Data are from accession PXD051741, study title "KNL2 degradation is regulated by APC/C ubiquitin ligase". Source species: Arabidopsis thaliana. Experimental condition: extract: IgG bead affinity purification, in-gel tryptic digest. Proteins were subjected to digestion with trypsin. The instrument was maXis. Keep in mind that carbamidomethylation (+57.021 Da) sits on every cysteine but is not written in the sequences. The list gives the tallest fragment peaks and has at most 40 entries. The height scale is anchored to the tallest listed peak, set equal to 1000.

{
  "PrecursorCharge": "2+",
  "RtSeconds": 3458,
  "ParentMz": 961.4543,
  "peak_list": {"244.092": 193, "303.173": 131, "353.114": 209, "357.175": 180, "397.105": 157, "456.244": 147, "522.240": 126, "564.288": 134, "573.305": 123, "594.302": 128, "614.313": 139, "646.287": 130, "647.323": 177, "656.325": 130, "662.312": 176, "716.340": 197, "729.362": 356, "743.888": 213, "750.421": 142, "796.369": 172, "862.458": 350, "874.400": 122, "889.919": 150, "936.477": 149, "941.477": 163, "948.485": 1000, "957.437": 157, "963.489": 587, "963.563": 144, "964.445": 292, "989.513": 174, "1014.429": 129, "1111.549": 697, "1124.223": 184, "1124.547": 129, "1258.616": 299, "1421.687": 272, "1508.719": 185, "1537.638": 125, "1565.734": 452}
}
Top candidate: DQIGSYFYSPSLNFQR
Confidence in the match: 99%
Modifications: none
Formula: C88H124N22O27
Matched intensity: 40%
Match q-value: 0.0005
Neutral mass: 1920.894 Da
Residues whose order the peaks leave open: D1-Q2, S9-L12, N13-F14, Q15-R16
Fragment annotation: {"948.485": "y8", "1111.549": "y9", "1565.734": "y13", "1258.616": "y10", "1421.687": "y11", "244.092": "b2", "1508.719": "y12", "357.175": "b3", "564.288": "y4", "303.173": "y2", "646.287": "b6-H2O"}